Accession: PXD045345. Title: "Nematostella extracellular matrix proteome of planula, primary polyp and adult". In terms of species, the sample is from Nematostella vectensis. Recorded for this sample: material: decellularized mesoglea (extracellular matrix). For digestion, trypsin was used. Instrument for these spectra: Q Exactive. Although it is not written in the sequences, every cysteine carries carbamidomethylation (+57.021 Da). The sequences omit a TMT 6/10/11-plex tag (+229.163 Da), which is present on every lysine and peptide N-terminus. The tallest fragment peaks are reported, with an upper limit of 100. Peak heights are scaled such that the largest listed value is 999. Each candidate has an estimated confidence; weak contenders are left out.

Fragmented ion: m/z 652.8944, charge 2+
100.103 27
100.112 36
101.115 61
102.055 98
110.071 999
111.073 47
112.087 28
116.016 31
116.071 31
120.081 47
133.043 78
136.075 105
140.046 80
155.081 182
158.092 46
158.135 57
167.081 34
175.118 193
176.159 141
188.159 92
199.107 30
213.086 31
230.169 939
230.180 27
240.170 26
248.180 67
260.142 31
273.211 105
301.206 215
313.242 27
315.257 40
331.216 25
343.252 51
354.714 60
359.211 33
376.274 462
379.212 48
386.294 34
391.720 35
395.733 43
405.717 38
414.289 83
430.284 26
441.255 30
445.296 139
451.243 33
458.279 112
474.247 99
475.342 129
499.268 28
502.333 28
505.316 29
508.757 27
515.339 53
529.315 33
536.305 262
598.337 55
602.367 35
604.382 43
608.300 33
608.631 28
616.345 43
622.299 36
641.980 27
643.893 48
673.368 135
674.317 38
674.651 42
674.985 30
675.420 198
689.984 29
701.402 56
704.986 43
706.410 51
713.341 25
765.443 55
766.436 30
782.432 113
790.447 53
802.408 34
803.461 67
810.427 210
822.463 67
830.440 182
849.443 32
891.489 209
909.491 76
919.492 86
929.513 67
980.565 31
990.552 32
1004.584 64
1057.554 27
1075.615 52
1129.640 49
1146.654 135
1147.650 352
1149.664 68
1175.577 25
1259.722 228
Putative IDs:
1. ALTDAEVK [very high, 99%]
Mods: only the fixed ones
Formula: C52[13C]8H103N11[15N]2O18
Calculated mass: 1303.7753 Da
Intensity explained: 33%
Cleavages seen: 7 of 7
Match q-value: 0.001
Protein: Glycosyl transferase family 25 domain-containing protein (NEMVEDRAFT_v1g229027, A7RYV3)
Residues: 368-375
Neutral mass: 1303.774 Da
Order taken from the database: none
Fragment annotation: imm(E) (102.055) | intact tag (230.169) | a1+ (273.211) | b1+ (301.206) | y1+ (376.274) | a2+ (386.294) | y5++ (395.733) | b2+ (414.289) | y2+ (475.342) | b3+ (515.339) | y3+ (604.382) | precursor-H2O++ (643.893) | y4+ (675.420) | b5+ (701.402) | y5+ (790.447) | b6+ (830.440) | y6+ (891.489) | b7+ (929.513) | y7+ (1004.584)